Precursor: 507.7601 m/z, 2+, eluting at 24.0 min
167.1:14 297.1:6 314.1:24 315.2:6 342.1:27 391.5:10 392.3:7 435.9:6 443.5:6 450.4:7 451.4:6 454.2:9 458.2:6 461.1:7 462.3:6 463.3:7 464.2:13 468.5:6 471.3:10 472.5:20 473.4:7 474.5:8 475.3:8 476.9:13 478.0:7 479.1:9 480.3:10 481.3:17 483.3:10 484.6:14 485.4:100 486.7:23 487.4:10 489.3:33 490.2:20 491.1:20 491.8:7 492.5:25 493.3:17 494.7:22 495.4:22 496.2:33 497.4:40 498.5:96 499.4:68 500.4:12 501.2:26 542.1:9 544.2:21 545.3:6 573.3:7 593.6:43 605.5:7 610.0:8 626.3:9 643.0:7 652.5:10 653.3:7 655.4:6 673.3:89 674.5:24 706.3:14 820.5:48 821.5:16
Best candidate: H(cam)FEALANR (55%) / (cam)-HFEALANR (35%)
Too few site-determining ions to place the modification firmly.
Protein match: Protein transport protein SEC23 (Sec23a, F7F6X6)
Neutral mass: 1013.506 Da
Peak identities for the first candidate: 167.1 (a(1)) | 314.1 (a(2)) | 342.1 (b(2)) | 471.3 (b(3)) | 498.5 (precursor-H2O 2+) | 542.1 (b(4)) | 544.2 (y(5)) | 545.3 (y(5) 13C) | 673.3 (y(6)) | 674.5 (y(6) 13C) | 820.5 (y(7)) | 821.5 (y(7) 13C)

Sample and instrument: Material from Rattus norvegicus was analysed. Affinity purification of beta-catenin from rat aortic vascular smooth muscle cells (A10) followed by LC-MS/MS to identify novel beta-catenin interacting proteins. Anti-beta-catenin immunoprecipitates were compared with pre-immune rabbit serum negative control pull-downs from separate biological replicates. Sample details: strain: A10 (ATCC CRL-1476); material: aortic vascular smooth muscle cells; medium: high glucose DMEM with 10% fetal bovine serum; treatment: rabbit serum control pull-down; extract: immunoprecipitate eluate. The protein sample was treated with trypsin for digestion. Instrument: LTQ Orbitrap Elite (fragmentation by CID). Fragments were measured at unit resolution, so match them within 0.5 m/z.